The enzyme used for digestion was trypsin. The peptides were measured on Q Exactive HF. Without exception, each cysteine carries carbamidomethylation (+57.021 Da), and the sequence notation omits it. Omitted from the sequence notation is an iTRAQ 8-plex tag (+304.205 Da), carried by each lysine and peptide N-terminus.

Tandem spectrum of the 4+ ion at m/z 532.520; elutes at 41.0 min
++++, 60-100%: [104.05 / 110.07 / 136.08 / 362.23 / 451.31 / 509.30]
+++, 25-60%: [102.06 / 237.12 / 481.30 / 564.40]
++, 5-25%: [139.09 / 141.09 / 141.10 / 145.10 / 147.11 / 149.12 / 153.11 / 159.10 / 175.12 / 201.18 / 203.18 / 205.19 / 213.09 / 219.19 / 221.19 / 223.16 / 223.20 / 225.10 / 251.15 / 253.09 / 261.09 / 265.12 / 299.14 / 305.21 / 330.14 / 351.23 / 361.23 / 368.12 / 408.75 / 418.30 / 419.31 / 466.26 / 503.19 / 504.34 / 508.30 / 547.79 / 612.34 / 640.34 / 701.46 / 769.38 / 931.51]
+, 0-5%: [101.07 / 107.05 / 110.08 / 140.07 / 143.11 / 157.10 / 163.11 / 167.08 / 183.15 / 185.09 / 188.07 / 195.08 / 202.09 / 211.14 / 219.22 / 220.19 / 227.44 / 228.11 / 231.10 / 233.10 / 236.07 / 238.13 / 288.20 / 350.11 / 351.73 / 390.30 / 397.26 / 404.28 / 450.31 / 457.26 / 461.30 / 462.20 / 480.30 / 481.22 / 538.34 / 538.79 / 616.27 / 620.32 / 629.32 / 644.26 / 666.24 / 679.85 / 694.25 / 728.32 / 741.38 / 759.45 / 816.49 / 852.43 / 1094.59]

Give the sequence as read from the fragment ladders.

Precursor m/z 532.520, charge 4+, neutral mass 2126.051 Da.

The y ions, taken from the C-terminus, build up from water plus a proton (19.018):
y1 451.31: +432.29 = K(+304.21)
y2 564.40: +113.09 = L/I
y3 701.46: +137.06 = H
y4 816.49: +115.03 = D
y5 931.51: +115.02 = D
Whole peptide (MH+) minus the last y ion: 1195.55 = an open gap

b series from the N-terminal end, starting value H+ (1.007):
b1 362.23: +361.22 = G with the terminal +304.21
b2 509.30: +147.07 = F
b3 640.34: +131.04 = M
b4 769.38: +129.04 = E

The complement of y 931.51 lies 427.18 from b 769.38: an open gap

That gives GFME[427.18]DDHLK; these steps do not settle the rest. L is written for L/I.

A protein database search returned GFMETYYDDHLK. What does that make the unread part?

TYY weighs 427.174, for the gap of 427.18.
Whole peptide: calculated 2126.060 Da, measured 2126.051.

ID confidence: very high
Fragment matches:
immonium E	102.06
immonium M	104.05
immonium H	110.07
immonium Y	136.08
internal ET-H2O	213.09
internal HL-CO	223.16
internal DH-CO	225.10
internal ET	231.10
internal TY-CO	237.12
internal HL	251.15
internal DH	253.09
internal TY	265.12
y3++	351.23
b1	362.23
internal DDH	368.12
y4++	408.75
y1	451.31
y5-H2O++	457.26
y5++	466.26
a2	481.30
b2	509.30
y6-H2O++	538.79
y6++	547.79
y2	564.40
a3	612.34
y7-H2O++	620.32
y7++	629.32
b3	640.34
y8++	679.85
y3	701.46
a4	741.38
b4	769.38
y4	816.49
b5-H2O	852.43
y5	931.51